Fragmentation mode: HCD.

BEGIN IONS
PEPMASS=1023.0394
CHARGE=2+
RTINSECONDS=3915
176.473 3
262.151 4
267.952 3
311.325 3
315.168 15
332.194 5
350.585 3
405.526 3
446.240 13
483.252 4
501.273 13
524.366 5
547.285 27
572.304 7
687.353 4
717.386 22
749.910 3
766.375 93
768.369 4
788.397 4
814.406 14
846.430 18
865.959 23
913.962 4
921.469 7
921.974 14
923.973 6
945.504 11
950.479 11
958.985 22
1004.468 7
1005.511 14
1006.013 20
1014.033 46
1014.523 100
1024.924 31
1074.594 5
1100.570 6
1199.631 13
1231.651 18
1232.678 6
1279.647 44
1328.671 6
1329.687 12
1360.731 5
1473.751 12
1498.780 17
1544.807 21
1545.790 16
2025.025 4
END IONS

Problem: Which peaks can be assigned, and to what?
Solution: 332.194: y3, 446.240: y4, 547.285: y5, 717.386: y7, 846.430: y8, 945.504: y9, 1231.651: y12, 1473.751: y14, 1544.807: y15, 865.959: y17²⁺, 958.985: y19²⁺, 315.168: b3, 501.273: b5, 572.304: b6, 814.406: b8, 1100.570: b11, 1199.631: b12, 1328.671: b13, 1498.780: b15, 749.910: b15²⁺, 921.469: b18²⁺, 950.479: y19-NH3²⁺, 483.252: b5-H2O, 1014.033: precursor-H2O²⁺, 1014.523: precursor-NH3²⁺, 921.974: b18²⁺ isotope

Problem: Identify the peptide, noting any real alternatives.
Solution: KADSVANQGTKVEGITNQGK - 0.99

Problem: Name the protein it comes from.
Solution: Ribosome-binding protein 1 (RRBP1, Q9P2E9), residues 549 to 568.

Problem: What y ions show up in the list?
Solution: y3, y4, y5, y7, y8, y9, y12, y14, y15, y17 and y19.

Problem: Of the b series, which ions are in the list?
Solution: b3, b5, b6, b8, b11, b12, b13, b15 and b18.

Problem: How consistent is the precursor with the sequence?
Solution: Computed m/z 1023.0347, giving +4.6 ppm error.